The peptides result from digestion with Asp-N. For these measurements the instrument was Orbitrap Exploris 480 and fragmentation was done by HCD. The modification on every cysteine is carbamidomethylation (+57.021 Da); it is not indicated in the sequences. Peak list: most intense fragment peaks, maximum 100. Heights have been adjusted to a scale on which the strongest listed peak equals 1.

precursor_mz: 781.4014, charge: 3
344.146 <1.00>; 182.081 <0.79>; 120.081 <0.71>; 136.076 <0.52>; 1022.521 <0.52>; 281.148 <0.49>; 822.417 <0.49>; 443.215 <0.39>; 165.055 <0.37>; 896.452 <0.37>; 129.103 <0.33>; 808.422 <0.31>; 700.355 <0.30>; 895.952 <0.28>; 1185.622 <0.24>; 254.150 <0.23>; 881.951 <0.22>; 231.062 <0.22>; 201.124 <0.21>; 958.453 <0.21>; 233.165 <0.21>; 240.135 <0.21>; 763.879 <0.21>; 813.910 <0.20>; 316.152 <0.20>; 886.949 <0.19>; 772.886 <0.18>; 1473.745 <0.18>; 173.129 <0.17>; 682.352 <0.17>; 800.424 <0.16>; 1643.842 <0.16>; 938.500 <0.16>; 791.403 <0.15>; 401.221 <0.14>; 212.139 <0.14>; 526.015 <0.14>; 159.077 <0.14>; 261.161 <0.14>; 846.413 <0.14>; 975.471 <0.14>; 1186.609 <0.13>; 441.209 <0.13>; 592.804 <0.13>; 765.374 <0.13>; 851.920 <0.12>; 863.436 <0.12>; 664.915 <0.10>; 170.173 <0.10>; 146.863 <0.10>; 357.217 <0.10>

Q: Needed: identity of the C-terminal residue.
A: Y (tyrosine).

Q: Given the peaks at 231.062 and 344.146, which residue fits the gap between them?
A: The difference is 113.084, which corresponds to leucine or isoleucine (L/I), residue mass 113.084.

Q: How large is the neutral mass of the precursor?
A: First m/z − 1.00728, then × 3: 2341.182 Da.

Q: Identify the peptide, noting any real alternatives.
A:
#1 DDIVKEGSNKVGTNSVFLGTVY 99%

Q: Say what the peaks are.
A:
Imm-F	120.08
Imm-Y	136.08
int GT	159.08
int TV-CO	173.13
y1	182.08
int TV	201.12
b2	231.06
int FL-CO	233.17
int FL	261.16
y2	281.15
a3	316.15
b3	344.15
int VKE	357.22
b4	443.22
b6-H2O	682.35
b6	700.36
b15-H2O²⁺	763.88
b15²⁺	772.89
b16-NH3²⁺	813.91
b16²⁺	822.42
b17-H2O²⁺	886.95
b17²⁺	895.95
b17²⁺ isotope	896.45
b9	958.45
b20-H2O²⁺	1022.52
b11	1185.62
b16	1643.84

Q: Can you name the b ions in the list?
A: b2, b3, b4, b6, b9, b11, b15, b16 and b17.

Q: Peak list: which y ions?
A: y1 and y2.

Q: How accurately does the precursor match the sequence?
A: We calculate m/z 781.4007, so the error is +0.9 ppm.